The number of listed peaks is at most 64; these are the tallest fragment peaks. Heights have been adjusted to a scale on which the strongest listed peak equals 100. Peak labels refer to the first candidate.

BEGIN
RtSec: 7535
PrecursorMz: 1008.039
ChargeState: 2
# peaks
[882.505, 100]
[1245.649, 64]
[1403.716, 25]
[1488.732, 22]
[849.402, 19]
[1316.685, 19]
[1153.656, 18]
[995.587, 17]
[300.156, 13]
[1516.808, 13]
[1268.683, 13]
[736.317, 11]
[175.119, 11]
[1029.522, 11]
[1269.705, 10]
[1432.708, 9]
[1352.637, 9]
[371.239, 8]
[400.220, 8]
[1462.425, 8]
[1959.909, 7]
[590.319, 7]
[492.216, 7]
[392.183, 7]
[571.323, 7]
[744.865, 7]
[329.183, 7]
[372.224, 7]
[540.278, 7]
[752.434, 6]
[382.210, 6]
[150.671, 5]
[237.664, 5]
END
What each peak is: 1245.649 y13, 1403.716 y15, 849.402 y9, 1316.685 y14, 1516.808 y16, 175.119 y1, 400.220 b5, 590.319 y6, 329.183 b4, 372.224 a5, 752.434 b9-H2O, 382.210 b5-H2O
Best match: AASVAVLSAPVSLGSDTGGSIR (strong)
Modifications: none
Formula: C85H147N25O31
Theoretical neutral mass: 2014.0695 Da
Explained intensity: 39%
Bond coverage: 9 of 21
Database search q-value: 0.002
Source protein: Glutamyl-tRNA(Gln) amidotransferase subunit A (gatA, O66610)
Termini: one end was not made by the enzyme
Order not fixed by the main ion series: A1-V4, P10-L13, G14-D16, T17-I21

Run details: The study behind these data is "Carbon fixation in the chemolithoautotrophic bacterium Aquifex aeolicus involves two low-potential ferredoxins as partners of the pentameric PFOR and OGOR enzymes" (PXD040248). Sample source (organism): Aquifex aeolicus. Experimental condition: strain: VF5; material: cells; medium: SME mineral medium with thiosulfate under H2/CO2; time: late exponential phase; extract: total protein extract (5% SDS), S-Trap digestion. Digest: trypsin. Tandem mass spectra were obtained on Q Exactive by means of HCD fragmentation.